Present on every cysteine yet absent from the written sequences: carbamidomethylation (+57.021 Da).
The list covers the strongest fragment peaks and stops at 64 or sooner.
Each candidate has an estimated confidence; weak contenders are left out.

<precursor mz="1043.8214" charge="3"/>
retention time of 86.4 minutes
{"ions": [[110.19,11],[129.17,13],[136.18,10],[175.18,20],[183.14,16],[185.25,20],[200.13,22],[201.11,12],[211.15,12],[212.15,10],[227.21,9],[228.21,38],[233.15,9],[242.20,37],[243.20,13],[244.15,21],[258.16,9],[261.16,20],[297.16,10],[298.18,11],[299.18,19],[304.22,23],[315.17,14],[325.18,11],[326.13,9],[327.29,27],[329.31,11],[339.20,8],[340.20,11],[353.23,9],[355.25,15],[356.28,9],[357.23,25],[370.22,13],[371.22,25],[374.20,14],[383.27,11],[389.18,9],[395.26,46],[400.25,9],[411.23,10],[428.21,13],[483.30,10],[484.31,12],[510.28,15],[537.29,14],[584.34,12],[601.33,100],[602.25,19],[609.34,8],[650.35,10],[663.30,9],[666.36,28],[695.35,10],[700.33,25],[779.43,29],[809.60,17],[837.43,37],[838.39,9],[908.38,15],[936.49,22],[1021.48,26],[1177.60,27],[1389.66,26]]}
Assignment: LNEAEQVM[+15.9949]DM[+15.9949]FGDHFGLNIVHVPAEER
Posterior probability: 90%
Mods: oxidation on M8 and oxidation on M10 | Formula: C135H205N37O45S2 | Theoretical neutral mass: 3128.4332 Da | Mass error: +2.9 ppm | Bonds covered: 10 of 26 | Residues whose order the peaks leave open: L1-N2, E5-D13, H14-I19, P23-E25
Ions assigned: 175.18 (y1), 304.22 (y2), 601.33 (y5), 700.33 (y6), 837.43 (y7), 936.49 (y8), 809.60 (y14++), 228.21 (b2), 357.23 (b3), 428.21 (b4), 584.34 (y5-NH3), 211.15 (b2-NH3), 339.20 (b3-H2O), 340.20 (b3-NH3), 411.23 (b4-NH3), 200.13 (a2), 329.31 (a3), 400.25 (a4), 110.19 (imm(H)), 602.25 (y5 iso1), 838.39 (y7 iso1)

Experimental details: Enzyme used for proteolysis: trypsin. The mass spectrometer used for acquisition was Orbitrap Fusion Lumos. MS2 resolution: low (0.5 m/z tolerance).